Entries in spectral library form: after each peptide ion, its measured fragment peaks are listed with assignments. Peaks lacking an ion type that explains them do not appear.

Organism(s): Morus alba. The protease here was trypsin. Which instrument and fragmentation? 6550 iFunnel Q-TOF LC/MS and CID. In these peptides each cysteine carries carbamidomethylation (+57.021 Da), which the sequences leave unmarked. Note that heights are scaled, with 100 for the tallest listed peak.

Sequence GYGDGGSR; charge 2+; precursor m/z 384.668
136.075(13) imm Y
193.097(100) a(2)+
221.091(35) b(2)+
230.076(2) internal-GDG
262.147(3) y(2)+
336.116(3) internal-YGD
356.154(7) y(7)++
375.660(13) precursor-H2O++
376.191(21) y(4)+
393.138(4) b(4)+
491.215(6) y(5)+
530.226(8) y(6)-H2O+
548.238(76) y(6)+
Probability correct: 0.99